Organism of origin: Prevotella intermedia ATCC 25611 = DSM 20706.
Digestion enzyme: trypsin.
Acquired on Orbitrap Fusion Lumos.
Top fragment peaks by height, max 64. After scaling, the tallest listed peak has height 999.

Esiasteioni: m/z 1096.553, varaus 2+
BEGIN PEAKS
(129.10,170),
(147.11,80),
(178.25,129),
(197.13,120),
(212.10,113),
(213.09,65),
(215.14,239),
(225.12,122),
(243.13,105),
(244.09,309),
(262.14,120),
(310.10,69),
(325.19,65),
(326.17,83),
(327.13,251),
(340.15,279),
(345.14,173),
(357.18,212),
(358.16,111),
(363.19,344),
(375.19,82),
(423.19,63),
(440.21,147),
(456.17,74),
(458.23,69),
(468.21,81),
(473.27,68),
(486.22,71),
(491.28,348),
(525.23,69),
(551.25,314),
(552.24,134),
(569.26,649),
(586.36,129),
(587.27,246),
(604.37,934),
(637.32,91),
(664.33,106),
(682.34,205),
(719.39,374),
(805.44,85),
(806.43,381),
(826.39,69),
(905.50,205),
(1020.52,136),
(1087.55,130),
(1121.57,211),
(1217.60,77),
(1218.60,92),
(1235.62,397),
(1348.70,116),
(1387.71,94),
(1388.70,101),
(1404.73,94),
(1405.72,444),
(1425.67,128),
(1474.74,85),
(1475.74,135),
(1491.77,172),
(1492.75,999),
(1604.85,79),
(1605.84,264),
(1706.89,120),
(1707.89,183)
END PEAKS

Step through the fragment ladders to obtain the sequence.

The precursor's neutral mass is 2191.091 Da, given m/z 1096.553 and charge 2+.

y ladder as read from the C-terminus, with water plus a proton (19.018) as the base:
y1 147.11: +128.09 = K
y2 262.14: +115.03 = D
y3 363.19: +101.05 = T
y4 491.28: +128.09 = K
y5 604.37: +113.09 = L/I
y6 719.39: +115.02 = tentatively D
y7 806.43: +87.04 = S
y8 905.50: +99.07 = V
y9 1020.52: +115.02 = D
y10 1121.57: +101.05 = T
y11 1235.62: +114.05 = N
y12 1348.70: +113.08 = L/I
y13 1405.72: +57.02 = G
y14 1492.75: +87.03 = S
y15 1605.84: +113.09 = L/I
y16 1706.89: +101.05 = T
From the end of the y ladder to the whole peptide (MH+): 485.21 = residues not identified by this step

We read the b series from the N-terminus, starting from a proton (1.007):
b2 243.13: +242.12 = a gap consistent with E + L/I, or K + N
b3 358.16: +115.03 = D
b4 486.22: +128.06 = Q
b5 587.27: +101.05 = T

So far the sequence reads (242.12 Da)DQTLSGLNTDVS(115.02 Da)LKTDK, with masses in place of the unread parts. I and L are not distinguished.

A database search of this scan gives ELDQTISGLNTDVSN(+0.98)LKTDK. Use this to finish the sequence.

EL weighs 242.127, for the gap of 242.12.
N(+0.98) weighs 115.027, for the gap of 115.02.
The whole peptide comes to 2191.086 Da, against 2191.091 measured.

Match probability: 0.99
Interpreted peaks: 129.10 -> y1-18, 147.11 -> y1, 215.14 -> a2, 225.12 -> b2-18, 243.13 -> b2, 244.09 -> internal-DQ, 262.14 -> y2, 327.13 -> internal-DQT-18, 340.15 -> b3-18, 345.14 -> internal-DQT, 357.18 -> internal-LDQ, 358.16 -> b3, 363.19 -> y3, 458.23 -> a4, 468.21 -> b4-18, 473.27 -> y4-18, 486.22 -> b4, 491.28 -> y4, 569.26 -> b5-18, 586.36 -> y5-18, 587.27 -> b5, 604.37 -> y5, 682.34 -> b6-18, 719.39 -> y6, 806.43 -> y7, 826.39 -> b8-18, 905.50 -> y8, 1020.52 -> y9, 1087.55 -> prec-18^2+, 1121.57 -> y10, 1217.60 -> y11-18, 1218.60 -> y11-17, 1235.62 -> y11, 1348.70 -> y12, 1387.71 -> y13-18, 1388.70 -> y13-17, 1405.72 -> y13, 1474.74 -> y14-18, 1475.74 -> y14-17, 1492.75 -> y14, 1605.84 -> y15, 1706.89 -> y16, 1707.89 -> y16 M+1